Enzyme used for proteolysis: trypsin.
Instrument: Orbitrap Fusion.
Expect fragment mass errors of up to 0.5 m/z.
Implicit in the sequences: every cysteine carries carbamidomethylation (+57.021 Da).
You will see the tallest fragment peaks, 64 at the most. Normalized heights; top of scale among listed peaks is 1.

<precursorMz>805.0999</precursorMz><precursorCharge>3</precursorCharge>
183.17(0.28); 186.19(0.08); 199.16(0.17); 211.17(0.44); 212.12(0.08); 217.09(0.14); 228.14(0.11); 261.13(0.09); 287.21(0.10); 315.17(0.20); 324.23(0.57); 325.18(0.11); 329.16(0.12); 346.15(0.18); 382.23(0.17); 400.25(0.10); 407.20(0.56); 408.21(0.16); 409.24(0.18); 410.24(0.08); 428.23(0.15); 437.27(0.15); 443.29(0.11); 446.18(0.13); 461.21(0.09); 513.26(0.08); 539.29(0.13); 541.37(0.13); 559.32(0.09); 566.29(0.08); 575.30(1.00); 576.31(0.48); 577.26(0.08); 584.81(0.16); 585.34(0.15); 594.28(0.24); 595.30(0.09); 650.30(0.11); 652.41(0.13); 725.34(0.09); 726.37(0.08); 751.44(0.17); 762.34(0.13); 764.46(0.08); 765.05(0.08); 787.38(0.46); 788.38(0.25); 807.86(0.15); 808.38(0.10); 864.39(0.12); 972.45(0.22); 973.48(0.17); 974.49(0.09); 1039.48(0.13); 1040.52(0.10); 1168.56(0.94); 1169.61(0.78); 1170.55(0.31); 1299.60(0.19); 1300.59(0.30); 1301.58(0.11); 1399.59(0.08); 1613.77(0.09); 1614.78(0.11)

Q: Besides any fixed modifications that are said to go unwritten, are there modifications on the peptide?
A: Modifications to report: none.

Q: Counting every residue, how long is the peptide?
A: Length: 23 residues.

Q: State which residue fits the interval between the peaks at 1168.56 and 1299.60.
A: Between the peaks lies a gap of 131.04, matching methionine (M), for which the residue mass is 131.04.

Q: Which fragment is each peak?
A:
407.20: y3 +PYK
575.30: y5 +PA
787.38: y7 +PD
972.45: y9 +GK
1168.56: y11 +PV
584.81: y11^2+
1299.60: y12 +M
650.30: y12^2+
1613.77: y16
807.86: y16^2+
864.39: y17^2+ +I
217.09: b2 +DT
461.21: b4 +FP
346.15: b3-18
408.21: y3 isotope
576.31: y5 isotope
788.38: y7 isotope
973.48: y9 isotope
1169.61: y11 isotope

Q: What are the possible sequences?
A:
#1 DTFPLLISGAVMPVGKPDPAPYK (prob. 99%)

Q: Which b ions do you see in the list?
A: b2 and b4.

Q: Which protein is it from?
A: HAD-superfamily hydrolase, subfamily IA, variant 3 (Tery_0409, Q119F1), residues 125 to 147.